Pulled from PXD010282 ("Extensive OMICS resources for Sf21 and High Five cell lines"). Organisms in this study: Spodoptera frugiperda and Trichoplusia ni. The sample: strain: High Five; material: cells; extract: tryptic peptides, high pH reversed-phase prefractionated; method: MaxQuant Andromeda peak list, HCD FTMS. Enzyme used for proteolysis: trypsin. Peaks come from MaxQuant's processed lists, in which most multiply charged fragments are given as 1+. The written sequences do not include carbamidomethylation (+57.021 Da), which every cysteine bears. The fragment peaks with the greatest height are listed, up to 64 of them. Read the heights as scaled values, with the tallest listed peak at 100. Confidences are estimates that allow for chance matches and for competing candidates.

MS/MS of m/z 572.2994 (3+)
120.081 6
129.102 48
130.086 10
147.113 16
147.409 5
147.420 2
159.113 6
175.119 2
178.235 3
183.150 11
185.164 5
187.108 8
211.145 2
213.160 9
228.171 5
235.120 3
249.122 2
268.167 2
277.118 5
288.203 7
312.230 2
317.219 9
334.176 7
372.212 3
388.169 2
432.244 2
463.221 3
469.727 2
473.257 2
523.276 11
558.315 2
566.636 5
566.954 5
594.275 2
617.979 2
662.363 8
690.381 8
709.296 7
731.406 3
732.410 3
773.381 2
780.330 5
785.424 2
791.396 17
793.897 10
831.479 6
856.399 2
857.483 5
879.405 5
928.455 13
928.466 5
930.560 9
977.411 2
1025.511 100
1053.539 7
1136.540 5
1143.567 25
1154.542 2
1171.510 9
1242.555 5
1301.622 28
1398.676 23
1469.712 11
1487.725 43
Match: KVSVFEPHEMVDAVK
Match probability: 0.99
Modifications: none
Explained intensity: 70%
Bond coverage: 11 of 14
From protein: DnaJ homolog l(2)tid, mitochondrial (LOC113499809, A0A7E5W676)
Location: 444-458
Species: Trichoplusia ni
Measured neutral mass: 1713.876 Da
Order taken from the database: S3-V4, F5-E6, M10-V11
Peak annotations: {"120.081": "Imm-F", "129.102": "y1-H2O", "130.086": "y1-NH3", "147.113": "y1", "159.113": "y3(2+)", "187.108": "VS internal", "211.145": "b2-NH3", "228.171": "b2", "235.120": "PH internal", "249.122": "FE-CO internal", "277.118": "FE internal", "317.219": "y3", "334.176": "SVF internal", "432.244": "y4", "463.221": "SVFE internal", "594.275": "PHEMV internal", "690.381": "b6", "709.296": "PHEMVD internal", "773.381": "y7-H2O", "791.396": "y7", "793.897": "y14(2+)", "928.455": "y8", "1025.511": "y9", "1053.539": "b9", "1136.540": "y10-H2O", "1301.622": "y11", "1398.676": "b12", "1469.712": "b13", "1487.725": "y13"}